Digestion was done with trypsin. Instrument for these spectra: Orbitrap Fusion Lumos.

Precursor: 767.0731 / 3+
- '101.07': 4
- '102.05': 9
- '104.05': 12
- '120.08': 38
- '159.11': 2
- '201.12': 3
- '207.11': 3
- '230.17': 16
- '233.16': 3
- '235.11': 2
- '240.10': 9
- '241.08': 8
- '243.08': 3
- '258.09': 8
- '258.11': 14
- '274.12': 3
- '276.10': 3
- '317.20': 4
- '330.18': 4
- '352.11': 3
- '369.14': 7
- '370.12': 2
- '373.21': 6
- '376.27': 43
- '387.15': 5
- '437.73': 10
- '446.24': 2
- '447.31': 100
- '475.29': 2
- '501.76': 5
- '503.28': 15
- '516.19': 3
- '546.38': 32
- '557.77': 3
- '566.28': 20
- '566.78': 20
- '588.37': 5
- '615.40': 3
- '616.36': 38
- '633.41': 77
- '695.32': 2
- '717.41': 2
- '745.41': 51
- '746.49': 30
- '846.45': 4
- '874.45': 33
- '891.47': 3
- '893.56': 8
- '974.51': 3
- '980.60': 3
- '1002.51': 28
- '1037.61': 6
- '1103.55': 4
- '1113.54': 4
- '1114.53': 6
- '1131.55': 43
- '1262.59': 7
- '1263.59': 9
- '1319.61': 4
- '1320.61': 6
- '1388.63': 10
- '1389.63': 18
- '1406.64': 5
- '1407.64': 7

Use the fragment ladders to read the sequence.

Precursor m/z 767.0731, charge 3+, neutral mass 2298.197 Da.

y series, reading in from the C-terminus, initial value water plus a proton (19.018):
y1 376.27: +357.25 = K(+229.16)
y2 447.31: +71.04 = A
y3 546.38: +99.07 = V
y4 633.41: +87.03 = S
y5 746.49: +113.08 = L/I
y6 893.56: +147.07 = F
y7 980.60: +87.04 = S
y8 1037.61: +57.01 = G
Whole peptide (MH+) minus the last y ion: 1261.59 = an unresolved gap

Here is the b series, read from the N-terminus and starting from a proton (1.007):
b1 317.20: +316.19 = S with the terminal +229.16
b2 503.28: +186.08 = W
b3 616.36: +113.08 = L/I
b4 745.41: +129.05 = E
b5 874.45: +129.04 = E
b6 1002.51: +128.06 = Q
b7 1131.55: +129.04 = E
b8 1262.59: +131.04 = M
b9 1319.61: +57.02 = G
b10 1406.64: +87.03 = S

The peptide assignment is [+229.1629]-SWIEEQEMGSFLSVAK[+229.1629], for which the calculated mass is 2298.197 Da. Note that the steps do not separate L from I.

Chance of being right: 0.99
Marked peaks: 447.31: y2+; 633.41: y4+; 745.41: b4+; 376.27: y1+; 1131.55: b7+; 616.36: b3+; 120.08: imm. F; 874.45: b5+; 546.38: y3+; 746.49: y5+; 1002.51: b6+; 1389.63: b10-H2O+ M+1; 230.17: cleaved tag; 503.28: b2+; 258.11: int(EQ); 104.05: imm. M; 1388.63: b10-H2O+; 1263.59: b8+ M+1; 240.10: int(EQ-H2O); 102.05: imm. E; 258.09: int(MGS-H2O); 893.56: y6+; 369.14: int(EEQ-H2O); 1407.64: b10+ M+1; 1262.59: b8+; 1037.61: y8+; 1114.53: b7-NH3+; 1320.61: b9+ M+1; 1406.64: b10+; 387.15: int(EEQ); 588.37: a3+; 1103.55: a7+; 317.20: b1+; 1319.61: b9+; 846.45: a5+; 1113.54: b7-H2O+; 101.07: imm. Q; 974.51: a6+; 207.11: int(SF-CO); 201.12: int(LS); 276.10: int(MGS); 516.19: int(EEQE); 615.40: y4-H2O+; 980.60: y7+; 235.11: int(SF); 475.29: a2+; 717.41: a4+